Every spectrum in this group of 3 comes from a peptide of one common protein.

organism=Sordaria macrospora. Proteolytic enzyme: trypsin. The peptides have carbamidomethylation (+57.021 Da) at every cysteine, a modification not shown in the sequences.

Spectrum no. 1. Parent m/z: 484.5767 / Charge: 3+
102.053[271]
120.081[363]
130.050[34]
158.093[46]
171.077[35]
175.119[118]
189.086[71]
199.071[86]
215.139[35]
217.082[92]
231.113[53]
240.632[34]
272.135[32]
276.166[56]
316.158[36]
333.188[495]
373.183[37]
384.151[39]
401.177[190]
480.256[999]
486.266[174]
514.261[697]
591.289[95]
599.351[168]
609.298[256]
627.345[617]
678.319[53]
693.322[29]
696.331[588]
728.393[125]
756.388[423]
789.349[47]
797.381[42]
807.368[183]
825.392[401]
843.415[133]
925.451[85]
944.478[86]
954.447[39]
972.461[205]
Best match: DREILESEFGTR
Match probability: 99%
Alternative assignments: none found
What each peak is: F immonium (120.081), y1-NH3 (158.093), y1 (175.119), int. ES-CO (189.086), int. ES-H2O (199.071), int. ES (217.082), y4++ (240.632), b2 (272.135), y2 (276.166), y3-NH3 (316.158), y3 (333.188), a3 (373.183), b3-NH3 (384.151), b3 (401.177), y4 (480.256), a4 (486.266), b4 (514.261), y5-H2O (591.289), a5 (599.351), y5 (609.298), b5 (627.345), y6-H2O (678.319), y6 (696.331), a6 (728.393), b6 (756.388), y7-H2O (807.368), b7 (843.415), b8-H2O (954.447), b8 (972.461)

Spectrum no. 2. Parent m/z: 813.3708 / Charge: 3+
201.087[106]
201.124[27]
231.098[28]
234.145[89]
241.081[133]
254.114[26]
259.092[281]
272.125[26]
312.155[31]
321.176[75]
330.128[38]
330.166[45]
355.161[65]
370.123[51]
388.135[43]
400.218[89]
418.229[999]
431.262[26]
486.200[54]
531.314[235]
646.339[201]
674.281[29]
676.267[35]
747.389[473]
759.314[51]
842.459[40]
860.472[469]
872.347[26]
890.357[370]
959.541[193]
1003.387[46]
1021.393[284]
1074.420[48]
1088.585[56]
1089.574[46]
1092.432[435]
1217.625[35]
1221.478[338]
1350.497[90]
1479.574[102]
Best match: MPQESTTDMAEEEVLTDIPSSK
Match probability: 95%
Alternative assignments: none found
What each peak is: int. AE (201.087), int. EE-CO (231.098), y2 (234.145), int. EE-H2O (241.081), int. PSS-H2O (254.114), int. EE (259.092), int. PSS (272.125), int. LTD-H2O (312.155), y3 (321.176), int. AEE (330.128), int. LTD (330.166), int. PQE (355.161), int. EEE-H2O (370.123), int. EEE (388.135), y4-H2O (400.218), y4 (418.229), b4 (486.200), y5 (531.314), y6 (646.339), b6 (674.281), y7 (747.389), y8-H2O (842.459), y8 (860.472), b8-H2O (872.347), b8 (890.357), y9 (959.541), b9-H2O (1003.387), b9 (1021.393), b10-H2O (1074.420), y10 (1088.585), b10 (1092.432), y11 (1217.625), b11 (1221.478), b13 (1479.574)

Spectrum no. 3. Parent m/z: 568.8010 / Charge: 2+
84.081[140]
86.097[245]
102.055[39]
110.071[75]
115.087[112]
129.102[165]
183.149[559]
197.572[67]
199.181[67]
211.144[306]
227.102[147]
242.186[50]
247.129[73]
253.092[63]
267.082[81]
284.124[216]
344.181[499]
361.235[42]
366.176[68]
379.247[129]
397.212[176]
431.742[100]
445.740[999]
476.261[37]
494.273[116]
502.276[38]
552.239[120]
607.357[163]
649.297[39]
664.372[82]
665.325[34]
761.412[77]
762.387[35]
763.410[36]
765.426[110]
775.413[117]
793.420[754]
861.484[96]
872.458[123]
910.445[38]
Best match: KLHDLGEPID
Match probability: 99%
Alternative assignments: none found
What each peak is: K-NH3 immonium (84.081), L/I immonium (86.097), E immonium (102.055), H immonium (110.071), int. PI-CO (183.149), int. PI (211.144), int. EP (227.102), b2 (242.186), y2 (247.129), int. HD (253.092), int. GEP (284.124), y3 (344.181), b3-H2O (361.235), int. LHD (366.176), b3 (379.247), b7++ (397.212), b8++ (445.740), b4-H2O (476.261), b4 (494.273), b9++ (502.276), b5 (607.357), b6 (664.372), a7 (765.426), b7-H2O (775.413), b7 (793.420), b8-H2O (872.458)

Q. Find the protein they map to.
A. Conidiation-specific protein 6 (SMACR_03185, A0A8S9A3E4).

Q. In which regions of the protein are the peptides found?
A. DREILESEFGTR (58-69), MPQESTTDMAEEEVLTDIPSSK (70-91), KLHDLGEPID (159-168).

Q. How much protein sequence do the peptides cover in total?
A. Out of 168 residues, 44; that is 26%.